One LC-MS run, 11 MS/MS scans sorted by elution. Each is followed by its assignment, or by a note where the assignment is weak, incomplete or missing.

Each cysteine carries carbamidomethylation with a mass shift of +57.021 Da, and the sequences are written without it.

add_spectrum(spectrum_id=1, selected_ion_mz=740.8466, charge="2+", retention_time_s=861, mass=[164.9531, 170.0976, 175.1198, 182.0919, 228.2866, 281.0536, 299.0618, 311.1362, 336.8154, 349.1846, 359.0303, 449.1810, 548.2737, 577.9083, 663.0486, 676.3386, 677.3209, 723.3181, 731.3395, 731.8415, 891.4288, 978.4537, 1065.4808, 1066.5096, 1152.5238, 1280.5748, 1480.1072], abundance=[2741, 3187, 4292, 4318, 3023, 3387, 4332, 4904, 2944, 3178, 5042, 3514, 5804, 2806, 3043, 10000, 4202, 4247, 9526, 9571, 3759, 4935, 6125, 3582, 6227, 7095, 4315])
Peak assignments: 175.1198 (y1), 349.1846 (y3), 548.2737 (y5), 676.3386 (y6), 891.4288 (y8), 978.4537 (y9), 1065.4808 (y10), 1152.5238 (y11), 1280.5748 (y12), 182.0919 (b2-18), 311.1362 (b3-17), 731.3395 (parent-18^2), 731.8415 (parent-17^2)
Candidate: QAQSSSSQQAQSSR as its M+1 isotope
Reliability: 99%
Runners-up: none close
Share of listed intensity explained: 61%
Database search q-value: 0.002
Precursor neutral mass: 1479.679 Da (M+1 peak)

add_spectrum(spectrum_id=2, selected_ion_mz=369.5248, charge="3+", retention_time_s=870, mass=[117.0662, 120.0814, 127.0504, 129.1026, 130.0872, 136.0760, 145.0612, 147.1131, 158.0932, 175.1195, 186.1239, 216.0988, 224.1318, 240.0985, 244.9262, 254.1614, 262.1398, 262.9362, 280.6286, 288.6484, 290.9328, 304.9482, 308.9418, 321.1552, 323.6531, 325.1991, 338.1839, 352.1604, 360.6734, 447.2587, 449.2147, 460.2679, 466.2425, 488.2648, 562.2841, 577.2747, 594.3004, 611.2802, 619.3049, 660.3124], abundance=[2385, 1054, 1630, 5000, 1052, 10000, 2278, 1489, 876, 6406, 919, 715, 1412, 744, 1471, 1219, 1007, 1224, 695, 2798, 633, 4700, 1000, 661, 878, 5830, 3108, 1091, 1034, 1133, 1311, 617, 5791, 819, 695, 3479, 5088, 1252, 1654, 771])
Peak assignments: 147.1131 (y1), 262.1398 (y2), 447.2587 (y4), 224.1318 (y4^2), 562.2841 (y5), 619.3049 (y6), 254.1614 (b2), 325.1991 (b3), 488.2648 (b4), 660.3124 (b6), 129.1026 (y1-18), 130.0872 (y1-17), 460.2679 (a4), 136.0760 (imm Y)
Candidate: RPAYGDGKDK
Reliability: 99%
Runners-up: none close
Share of listed intensity explained: 38%
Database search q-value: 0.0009
Precursor neutral mass: 1105.553 Da

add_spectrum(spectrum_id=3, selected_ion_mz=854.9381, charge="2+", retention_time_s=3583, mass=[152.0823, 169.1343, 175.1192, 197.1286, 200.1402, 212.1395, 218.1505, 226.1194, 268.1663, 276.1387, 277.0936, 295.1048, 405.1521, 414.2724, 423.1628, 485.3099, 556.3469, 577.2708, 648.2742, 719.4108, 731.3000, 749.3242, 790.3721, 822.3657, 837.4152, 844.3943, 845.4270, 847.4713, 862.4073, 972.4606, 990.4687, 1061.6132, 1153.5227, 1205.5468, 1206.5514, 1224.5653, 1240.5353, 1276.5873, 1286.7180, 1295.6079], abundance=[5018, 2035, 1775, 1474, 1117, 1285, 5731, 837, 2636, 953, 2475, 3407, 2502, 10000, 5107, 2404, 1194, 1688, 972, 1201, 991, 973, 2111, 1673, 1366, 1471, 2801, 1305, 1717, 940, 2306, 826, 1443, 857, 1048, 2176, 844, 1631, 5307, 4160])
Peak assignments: 218.1505 (y2), 414.2724 (y4), 485.3099 (y5), 556.3469 (y6), 719.4108 (y7), 847.4713 (y8), 1061.6132 (y10), 1286.7180 (y12), 295.1048 (b2), 423.1628 (b3), 648.2742 (b5), 749.3242 (b6), 862.4073 (b7), 990.4687 (b8), 1153.5227 (b9), 577.2708 (b9^2), 1224.5653 (b10), 1295.6079 (b11), 200.1402 (y2-18), 277.0936 (b2-18), 405.1521 (b3-18), 844.3943 (b7-18), 972.4606 (b8-18), 1206.5514 (b10-18), 152.0823 (a1), 169.1343 (int. PV-28), 197.1286 (int. PV), 226.1194 (int. QP), 268.1663 (int. APV)
Candidate: [+42.0106]-HDQPQTIQYAAPVAK
Reliability: 75%
Runners-up: another sequence or form - 25%
Precursor neutral mass: 1707.862 Da

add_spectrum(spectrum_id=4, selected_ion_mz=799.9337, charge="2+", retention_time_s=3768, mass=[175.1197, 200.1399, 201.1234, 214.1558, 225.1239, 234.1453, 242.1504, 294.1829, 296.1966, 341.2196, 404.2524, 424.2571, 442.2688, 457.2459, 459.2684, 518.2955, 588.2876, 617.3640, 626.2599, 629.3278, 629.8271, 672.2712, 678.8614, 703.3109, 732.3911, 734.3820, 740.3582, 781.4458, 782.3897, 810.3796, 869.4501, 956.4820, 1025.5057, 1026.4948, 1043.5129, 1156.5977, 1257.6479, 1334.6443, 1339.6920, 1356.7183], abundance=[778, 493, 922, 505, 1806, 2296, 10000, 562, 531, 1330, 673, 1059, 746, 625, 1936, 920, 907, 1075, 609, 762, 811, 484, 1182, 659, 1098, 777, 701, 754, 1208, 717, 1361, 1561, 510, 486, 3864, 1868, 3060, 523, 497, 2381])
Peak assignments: 234.1453 (y2), 404.2524 (y4), 518.2955 (y5), 617.3640 (y6), 732.3911 (y7), 869.4501 (y8), 956.4820 (y9), 1043.5129 (y10), 1156.5977 (y11), 1257.6479 (y12), 629.3278 (y12^2), 1356.7183 (y13), 678.8614 (y13^2), 242.1504 (b2), 341.2196 (b3), 442.2688 (b4), 1025.5057 (y10-18), 1026.4948 (y10-17), 1339.6920 (y13-17), 734.3820 (y14-17^2), 225.1239 (b2-17), 424.2571 (b4-18), 214.1558 (a2), 201.1234 (int. VT), 629.8271 (y12^2 isotope)
Candidate: LQVTLSSHDVNGLSK as its M+1 isotope
Reliability: 99%
Runners-up: none close
Share of listed intensity explained: 78%
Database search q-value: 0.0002
Precursor neutral mass: 1597.853 Da (M+1 peak)

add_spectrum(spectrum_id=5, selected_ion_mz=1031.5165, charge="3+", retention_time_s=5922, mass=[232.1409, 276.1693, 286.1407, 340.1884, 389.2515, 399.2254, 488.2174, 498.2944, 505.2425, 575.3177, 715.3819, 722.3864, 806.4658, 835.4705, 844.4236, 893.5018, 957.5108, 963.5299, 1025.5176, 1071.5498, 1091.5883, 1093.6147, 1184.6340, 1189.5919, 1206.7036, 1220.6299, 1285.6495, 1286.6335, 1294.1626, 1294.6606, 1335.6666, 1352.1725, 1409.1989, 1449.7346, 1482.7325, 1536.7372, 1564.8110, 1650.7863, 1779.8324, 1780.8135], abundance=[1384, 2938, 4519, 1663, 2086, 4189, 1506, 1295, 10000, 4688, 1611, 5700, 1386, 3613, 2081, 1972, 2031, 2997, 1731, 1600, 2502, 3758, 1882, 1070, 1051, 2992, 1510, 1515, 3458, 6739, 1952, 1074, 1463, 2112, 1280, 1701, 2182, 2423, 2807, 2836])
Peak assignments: 389.2515 (y3), 575.3177 (y5), 722.3864 (y6), 835.4705 (y7), 963.5299 (y8), 1091.5883 (y9), 1220.6299 (y10), 1335.6666 (y11), 1536.7372 (y13), 1780.8135 (y15), 1189.5919 (y20^2), 1294.6606 (y22^2), 1352.1725 (y23^2), 1482.7325 (y25^2), 276.1693 (b2), 505.2425 (b4), 715.3819 (b6), 844.4236 (b7), 957.5108 (b8), 1071.5498 (b9), 1184.6340 (b10), 1409.1989 (b24^2), 1285.6495 (y22-18^2), 488.2174 (b4-17), 1025.5176 (parent-18^3), 340.1884 (int. PIE)
Candidate: KFNDPIEINLKEN[+0.9840]SNDEQQLFGELTR
Reliability: 55%
Runners-up: KFNDPIEINLKENSNDEQQLFGELTR as its M+1 isotope - 25%; KFNDPIEINLKENSN[+0.9840]DEQQLFGELTR - 10%
Protein: 30K protein 24 (101735775, H9B457)
Protein's organism: Bombyx mori
Precursor neutral mass: 3091.528 Da

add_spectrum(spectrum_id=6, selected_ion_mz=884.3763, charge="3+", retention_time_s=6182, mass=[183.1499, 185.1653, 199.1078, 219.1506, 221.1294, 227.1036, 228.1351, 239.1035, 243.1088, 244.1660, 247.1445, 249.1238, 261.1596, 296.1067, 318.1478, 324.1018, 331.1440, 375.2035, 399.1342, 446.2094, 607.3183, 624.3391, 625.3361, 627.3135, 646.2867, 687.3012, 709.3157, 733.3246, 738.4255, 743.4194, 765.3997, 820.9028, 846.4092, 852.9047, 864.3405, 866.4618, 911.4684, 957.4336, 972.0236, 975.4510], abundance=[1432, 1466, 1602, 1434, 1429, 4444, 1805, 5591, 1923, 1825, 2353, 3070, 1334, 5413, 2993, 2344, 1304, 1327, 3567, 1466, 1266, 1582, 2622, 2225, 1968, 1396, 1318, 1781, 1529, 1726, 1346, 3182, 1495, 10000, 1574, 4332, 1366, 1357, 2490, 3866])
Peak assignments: 239.1035 (y2), 399.1342 (y3), 318.1478 (b3), 446.2094 (b4), 646.2867 (b6), 733.3246 (b7), 846.4092 (b8), 975.4510 (b9), 957.4336 (b9-18), 331.1440 (int. GLC), 864.3405 (int. PEWCYQ)
Candidate: M[+15.9949]GIQAESLEPEWCYQNQGLCYG as its M+2 isotope
Reliability: 85%
Runners-up: another sequence or form - 15%
Share of listed intensity explained: 28%
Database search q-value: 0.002
Precursor neutral mass: 2650.107 Da (M+2 peak)

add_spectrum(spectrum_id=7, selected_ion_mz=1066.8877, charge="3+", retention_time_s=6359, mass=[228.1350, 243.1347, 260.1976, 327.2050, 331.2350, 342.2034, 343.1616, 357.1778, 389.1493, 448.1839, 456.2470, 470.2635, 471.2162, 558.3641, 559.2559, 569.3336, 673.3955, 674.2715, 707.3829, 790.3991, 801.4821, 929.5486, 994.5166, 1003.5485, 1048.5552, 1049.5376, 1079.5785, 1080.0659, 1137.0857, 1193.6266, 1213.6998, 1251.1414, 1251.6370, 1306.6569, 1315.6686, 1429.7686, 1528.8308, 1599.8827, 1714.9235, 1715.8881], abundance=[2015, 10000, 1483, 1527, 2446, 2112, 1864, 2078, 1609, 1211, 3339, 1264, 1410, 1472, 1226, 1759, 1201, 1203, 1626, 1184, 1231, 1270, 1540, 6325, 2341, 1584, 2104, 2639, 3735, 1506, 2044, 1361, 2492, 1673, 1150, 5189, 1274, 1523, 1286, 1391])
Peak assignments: 260.1976 (y2), 331.2350 (y3), 558.3641 (y5), 673.3955 (y6), 801.4821 (y7), 929.5486 (y8), 1213.6998 (y11), 1429.7686 (y13), 1528.8308 (y14), 1599.8827 (y15), 1714.9235 (y16), 994.5166 (y18^2), 1079.5785 (y20^2), 1137.0857 (y21^2), 1193.6266 (y22^2), 1251.1414 (y23^2), 243.1347 (b2), 342.2034 (b3), 456.2470 (b4), 569.3336 (b5), 1306.6569 (y24-17^2), 228.1350 (int. NL), 327.2050 (int. VNL), 343.1616 (int. EVN), 357.1778 (int. LQD), 389.1493 (int. CLD), 470.2635 (int. LQDI), 1251.6370 (y23^2 isotope)
Candidate: IEVNLQDIN[+0.9840]GICLDAVSEGNIQKDNIAIK as its M+1 isotope
Reliability: 90%
Runners-up: none close
Share of listed intensity explained: 73%
Precursor neutral mass: 3197.641 Da (M+1 peak)

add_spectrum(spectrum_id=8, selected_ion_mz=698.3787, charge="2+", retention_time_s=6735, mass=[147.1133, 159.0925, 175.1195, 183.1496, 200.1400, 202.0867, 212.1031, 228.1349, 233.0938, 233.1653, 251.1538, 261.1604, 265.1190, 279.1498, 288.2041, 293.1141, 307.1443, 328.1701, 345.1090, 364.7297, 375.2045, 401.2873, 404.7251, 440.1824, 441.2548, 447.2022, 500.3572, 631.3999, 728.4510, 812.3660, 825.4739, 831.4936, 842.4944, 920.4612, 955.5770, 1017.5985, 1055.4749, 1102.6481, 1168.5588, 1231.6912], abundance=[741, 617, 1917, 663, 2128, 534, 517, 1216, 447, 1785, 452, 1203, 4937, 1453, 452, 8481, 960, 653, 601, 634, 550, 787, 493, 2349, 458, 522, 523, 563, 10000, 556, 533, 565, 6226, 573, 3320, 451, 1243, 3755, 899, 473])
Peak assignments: 175.1195 (y1), 288.2041 (y2), 401.2873 (y3), 500.3572 (y4), 631.3999 (y5), 728.4510 (y6), 364.7297 (y6^2), 842.4944 (y7), 955.5770 (y8), 1102.6481 (y9), 1231.6912 (y10), 293.1141 (b2), 440.1824 (b3), 825.4739 (y7-17), 265.1190 (a2), 200.1400 (int. LN-28), 212.1031 (int. NP), 228.1349 (int. LN), 233.1653 (int. FL-28), 261.1604 (int. FL), 328.1701 (int. PMV), 375.2045 (int. FLN), 441.2548 (int. PMVI)
Candidate: YEFLNPMVIIR as its M+1 isotope
Reliability: 99%
Runners-up: none close
Share of listed intensity explained: 82%
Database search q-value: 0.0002
Precursor neutral mass: 1394.743 Da (M+1 peak)

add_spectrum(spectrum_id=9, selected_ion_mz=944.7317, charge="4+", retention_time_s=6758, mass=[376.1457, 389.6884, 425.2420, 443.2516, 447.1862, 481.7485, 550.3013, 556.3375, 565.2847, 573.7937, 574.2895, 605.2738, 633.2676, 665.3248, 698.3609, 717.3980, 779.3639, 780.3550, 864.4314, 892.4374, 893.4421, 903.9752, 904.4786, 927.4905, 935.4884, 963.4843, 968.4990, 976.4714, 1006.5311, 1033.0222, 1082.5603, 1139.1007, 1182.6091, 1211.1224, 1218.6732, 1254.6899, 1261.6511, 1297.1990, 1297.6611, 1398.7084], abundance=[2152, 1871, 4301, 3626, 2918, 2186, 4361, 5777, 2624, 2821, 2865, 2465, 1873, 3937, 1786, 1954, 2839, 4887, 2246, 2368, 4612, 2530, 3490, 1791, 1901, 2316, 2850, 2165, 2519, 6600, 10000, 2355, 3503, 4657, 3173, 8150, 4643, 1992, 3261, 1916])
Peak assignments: 550.3013 (y4), 665.3248 (y5), 780.3550 (y6), 893.4421 (y7), 1006.5311 (y8), 1218.6732 (y10), 903.9752 (y15^2), 968.4990 (y16^2), 1033.0222 (y17^2), 1082.5603 (y18^2), 1139.1007 (y19^2), 1211.1224 (y21^2), 1261.6511 (y22^2), 1182.6091 (b11), 779.3639 (b7-17), 389.6884 (b7-18^2), 892.4374 (b8-17), 963.4843 (b9-17), 481.7485 (b9-18^2), 976.4714 (b19-17^2), 904.4786 (y15^2 isotope)
Candidate: QVGCTHILATTATGSLVEEYRPGDLVILDDFIDR as its M+1 isotope
Reliability: 70%
Runners-up: Q[+0.9840]VGCTHILATTATGSLVEEYRPGDLVILDDFIDR - 20%
Protein: S-methyl-5'-thioadenosine phosphorylase (733102, Q1HQ82)
Protein's organism: Bombyx mori
Precursor neutral mass: 3774.898 Da (M+1 peak)

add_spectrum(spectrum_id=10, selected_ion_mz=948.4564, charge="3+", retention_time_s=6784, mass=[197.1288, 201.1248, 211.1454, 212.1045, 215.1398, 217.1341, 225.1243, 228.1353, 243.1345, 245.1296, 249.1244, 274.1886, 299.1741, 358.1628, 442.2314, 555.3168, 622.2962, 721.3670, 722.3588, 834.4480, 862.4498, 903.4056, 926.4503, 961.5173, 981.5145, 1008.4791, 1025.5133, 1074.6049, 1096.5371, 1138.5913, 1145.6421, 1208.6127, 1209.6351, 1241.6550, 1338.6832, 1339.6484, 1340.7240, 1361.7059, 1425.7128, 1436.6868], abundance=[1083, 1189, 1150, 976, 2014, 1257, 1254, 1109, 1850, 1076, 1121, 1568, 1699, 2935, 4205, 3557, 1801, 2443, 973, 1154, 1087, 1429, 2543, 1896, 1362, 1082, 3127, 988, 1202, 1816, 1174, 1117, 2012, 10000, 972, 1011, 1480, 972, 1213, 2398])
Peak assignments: 622.2962 (y5), 721.3670 (y6), 834.4480 (y7), 981.5145 (y8), 1096.5371 (y9), 1339.6484 (y11), 1436.6868 (y12), 299.1741 (b3)
Candidate: ALNIGFALDEGM[+15.9949]ASPNEDFIVFNGER as its M+1 isotope
Reliability: 90%
Runners-up: none close
Share of listed intensity explained: 18%
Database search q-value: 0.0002
Precursor neutral mass: 2842.347 Da (M+1 peak)

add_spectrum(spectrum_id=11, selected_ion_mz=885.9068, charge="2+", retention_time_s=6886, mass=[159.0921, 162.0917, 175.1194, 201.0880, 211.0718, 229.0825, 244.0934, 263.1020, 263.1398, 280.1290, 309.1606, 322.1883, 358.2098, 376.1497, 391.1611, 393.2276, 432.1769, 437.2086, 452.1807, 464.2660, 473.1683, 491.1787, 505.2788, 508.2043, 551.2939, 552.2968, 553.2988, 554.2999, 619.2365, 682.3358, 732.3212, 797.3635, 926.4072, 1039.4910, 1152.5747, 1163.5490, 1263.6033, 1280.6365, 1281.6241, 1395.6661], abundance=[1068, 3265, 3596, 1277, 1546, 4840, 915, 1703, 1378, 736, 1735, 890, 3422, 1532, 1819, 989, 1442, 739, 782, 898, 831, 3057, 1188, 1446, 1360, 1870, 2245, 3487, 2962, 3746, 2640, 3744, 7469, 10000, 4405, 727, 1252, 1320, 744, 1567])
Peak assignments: 175.1194 (y1), 322.1883 (y2), 393.2276 (y3), 464.2660 (y4), 551.2939 (y5), 682.3358 (y6), 797.3635 (y7), 926.4072 (y8), 1039.4910 (y9), 1152.5747 (y10), 1280.6365 (y11), 1395.6661 (y12), 229.0825 (b2), 376.1497 (b3), 491.1787 (b4), 619.2365 (b5), 732.3212 (b6), 1263.6033 (y11-17), 211.0718 (b2-18), 473.1683 (b4-18), 201.0880 (a2), 244.0934 (int. DQ), 263.1020 (int. DF), 391.1611 (int. FDQ)
Candidate: [+42.0106]-ADFDQLLEDMSAAFR
Reliability: 85%
Runners-up: another sequence or form - 15%
Share of listed intensity explained: 71%
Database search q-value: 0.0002
Protein: H(+)-transporting two-sector ATPase (100037424, A1E9B3)
Protein's organism: Bombyx mori
Precursor neutral mass: 1769.799 Da

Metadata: The sample was prepared from Bombyx mori. Sample conditions: material: whole animal; time: pupa, day 3 post-pupation; stage: pupa. Peptides were generated by digestion with trypsin. Fragmentation by HCD; spectra measured on Orbitrap Exploris 480.